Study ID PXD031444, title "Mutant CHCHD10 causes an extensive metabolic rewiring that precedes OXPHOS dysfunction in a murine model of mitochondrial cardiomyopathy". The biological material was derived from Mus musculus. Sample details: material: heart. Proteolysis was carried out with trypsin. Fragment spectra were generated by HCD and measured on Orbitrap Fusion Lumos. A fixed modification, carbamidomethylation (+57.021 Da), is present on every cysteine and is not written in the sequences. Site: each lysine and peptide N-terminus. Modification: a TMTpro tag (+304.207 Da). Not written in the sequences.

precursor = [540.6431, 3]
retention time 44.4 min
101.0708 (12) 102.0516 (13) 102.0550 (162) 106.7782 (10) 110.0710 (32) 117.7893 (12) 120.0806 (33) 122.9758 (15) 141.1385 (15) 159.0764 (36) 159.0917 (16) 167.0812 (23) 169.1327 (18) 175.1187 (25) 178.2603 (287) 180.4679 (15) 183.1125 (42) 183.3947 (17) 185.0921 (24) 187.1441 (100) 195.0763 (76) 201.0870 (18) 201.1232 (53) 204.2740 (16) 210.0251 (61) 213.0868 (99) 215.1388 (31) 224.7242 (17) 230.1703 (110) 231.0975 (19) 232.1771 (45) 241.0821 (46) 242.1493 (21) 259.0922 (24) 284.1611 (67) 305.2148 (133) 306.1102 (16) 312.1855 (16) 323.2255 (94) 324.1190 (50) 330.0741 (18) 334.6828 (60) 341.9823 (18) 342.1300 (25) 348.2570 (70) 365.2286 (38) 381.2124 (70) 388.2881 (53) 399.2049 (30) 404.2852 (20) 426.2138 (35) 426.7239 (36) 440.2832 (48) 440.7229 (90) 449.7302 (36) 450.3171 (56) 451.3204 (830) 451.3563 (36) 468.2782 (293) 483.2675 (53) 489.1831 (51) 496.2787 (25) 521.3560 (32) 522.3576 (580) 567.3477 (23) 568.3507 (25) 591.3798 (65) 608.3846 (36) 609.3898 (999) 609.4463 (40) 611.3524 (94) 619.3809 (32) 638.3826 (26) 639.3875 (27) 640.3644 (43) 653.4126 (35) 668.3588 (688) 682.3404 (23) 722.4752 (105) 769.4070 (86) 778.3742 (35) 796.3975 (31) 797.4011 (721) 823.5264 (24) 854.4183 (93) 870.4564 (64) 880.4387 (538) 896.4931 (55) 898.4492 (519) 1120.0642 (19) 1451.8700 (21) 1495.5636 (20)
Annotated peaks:
mz,ion
451.3204,y(1) +K
522.3576,y(2) +A
609.3898,y(3) +S
722.4752,y(4) +L
823.5264,y(5) +T
468.2782,b(1) +Y
668.3588,b(3) +AE
797.4011,b(4) +E
898.4492,b(5) +T
591.3798,y(3)-18
880.4387,b(5)-18
440.2832,a(1)
640.3644,a(3)
769.4070,a(4)
870.4564,a(5)
159.0764,internal SA
183.1125,internal LS-18
187.1441,internal TL-28
201.0870,internal AE
201.1232,internal LS
213.0868,internal ET-18
215.1388,internal TL
231.0975,internal ET
241.0821,internal EE-18
259.0922,internal EE
102.0550,immonium E
305.2148,intact tag
Suggested sequence: YAEETLSAK
Chance of being right: 99%
Mods: only the fixed ones; Molecular formula: C60[13C]14H120N12[15N]4O23; Error: +0.7 ppm; Intensity explained: 71%; Cleavages seen: 7 of 8; Protein: Obscurin (Obscn, A2AAJ9); Taxon: Mus musculus; Observed mass: 1618.907 Da